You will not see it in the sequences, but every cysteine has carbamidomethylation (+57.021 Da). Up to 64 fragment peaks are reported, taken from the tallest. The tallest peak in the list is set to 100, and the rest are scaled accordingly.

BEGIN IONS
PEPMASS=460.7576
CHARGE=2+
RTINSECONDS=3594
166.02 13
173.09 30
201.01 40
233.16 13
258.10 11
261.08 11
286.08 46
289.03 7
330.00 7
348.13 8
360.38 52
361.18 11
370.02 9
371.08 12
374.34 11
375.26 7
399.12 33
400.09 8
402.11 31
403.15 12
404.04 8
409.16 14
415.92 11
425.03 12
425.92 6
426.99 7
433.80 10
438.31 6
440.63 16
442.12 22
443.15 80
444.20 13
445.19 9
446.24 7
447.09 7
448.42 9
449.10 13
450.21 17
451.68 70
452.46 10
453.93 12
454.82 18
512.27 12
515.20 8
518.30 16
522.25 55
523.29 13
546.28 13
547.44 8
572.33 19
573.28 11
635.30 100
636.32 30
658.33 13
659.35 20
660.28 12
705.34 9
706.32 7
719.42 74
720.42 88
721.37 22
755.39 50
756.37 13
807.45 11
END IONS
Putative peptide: DGIIIDKF 0.99
Explained intensity: 37%; Bond coverage: 5 of 7; Observed mass: 919.501 Da; Residues the ladder does not order: D1-G2, D6-K7
Peak annotations:
635.30,y5
451.68,parent-H2O(2+)
522.25,y4
755.39,b7
286.08,b3
399.12,b4
173.09,b2
636.32,y5 isotope
409.16,y3
166.02,y1
523.29,y4 isotope
756.37,b7 isotope
512.27,b5
258.10,a3
400.09,b4 isotope

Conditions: Enzyme: trypsin. Precursor fragmentation: CID. MS2 resolution: low (0.5 m/z tolerance).